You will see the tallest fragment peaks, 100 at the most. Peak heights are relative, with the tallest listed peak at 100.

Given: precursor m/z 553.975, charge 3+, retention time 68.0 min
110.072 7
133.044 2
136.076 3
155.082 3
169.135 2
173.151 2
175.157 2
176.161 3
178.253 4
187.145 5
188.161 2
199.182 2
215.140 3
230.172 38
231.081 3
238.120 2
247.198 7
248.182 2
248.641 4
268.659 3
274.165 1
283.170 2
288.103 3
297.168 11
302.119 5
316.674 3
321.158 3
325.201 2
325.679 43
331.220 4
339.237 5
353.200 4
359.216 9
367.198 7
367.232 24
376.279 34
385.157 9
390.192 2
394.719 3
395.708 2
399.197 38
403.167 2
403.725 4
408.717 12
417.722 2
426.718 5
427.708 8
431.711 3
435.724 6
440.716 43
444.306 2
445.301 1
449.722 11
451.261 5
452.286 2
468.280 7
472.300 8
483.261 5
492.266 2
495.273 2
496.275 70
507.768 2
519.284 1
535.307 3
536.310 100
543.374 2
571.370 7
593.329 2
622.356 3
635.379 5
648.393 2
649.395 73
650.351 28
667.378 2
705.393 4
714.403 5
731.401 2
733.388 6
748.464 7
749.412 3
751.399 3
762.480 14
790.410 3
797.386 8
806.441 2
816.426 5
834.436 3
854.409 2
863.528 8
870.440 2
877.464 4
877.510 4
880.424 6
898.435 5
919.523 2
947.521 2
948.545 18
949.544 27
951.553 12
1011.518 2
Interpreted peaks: 536.310 is y2, 649.395 is y3, 496.275 is b2, 325.679 is b4²⁺, 440.716 is b6-H2O²⁺, 230.172 is tag ion, 399.197 is b5²⁺, 376.279 is y1, 650.351 is b4, 367.232 is b1, 762.480 is y4, 297.168 is b3²⁺, 449.722 is b6²⁺, 863.528 is y5, 797.386 is b5, 468.280 is a2, 110.072 is imm H, 880.424 is b6-H2O, 733.388 is b5-CH4SO, 339.237 is a1, 187.145 is int(TL-CO), 898.435 is b6, 302.119 is int(PGM[+15.9949]), 248.641 is b2²⁺, 268.659 is y2²⁺, 155.082 is int(PG), 316.674 is b4-H2O²⁺, 834.436 is b6-CH4SO, 215.140 is int(TL), 622.356 is a4, 870.440 is a6, 390.192 is b5-H2O²⁺, 593.329 is b3, 325.201 is y3²⁺, 403.167 is int(PGM[+15.9949]T), 947.521 is b7-CH4SO, 133.044 is imm C(cam), 1011.518 is b7, 519.284 is y2-NH3
Peptide matches:
* [+229.1629]-HEPGM[+15.9949]TLLC[+57.0215]K[+229.1629]	secure
Intensity explained: 70% | Stretches of unproven order: none

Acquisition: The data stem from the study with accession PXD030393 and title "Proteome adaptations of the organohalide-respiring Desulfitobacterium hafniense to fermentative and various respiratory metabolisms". Source organism: Desulfitobacterium hafniense DCB-2. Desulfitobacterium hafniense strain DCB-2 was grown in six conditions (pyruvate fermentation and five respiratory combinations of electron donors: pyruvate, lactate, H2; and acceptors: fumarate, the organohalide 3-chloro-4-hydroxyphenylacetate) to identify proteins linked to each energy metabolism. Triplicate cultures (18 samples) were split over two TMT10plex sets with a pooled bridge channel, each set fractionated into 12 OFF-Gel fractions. Sample details: strain: DCB-2; material: cells; extract: OFF-Gel peptide fraction; fraction: 09. Protein cleavage by trypsin. Fragmentation: HCD; instrument: Orbitrap Fusion Lumos.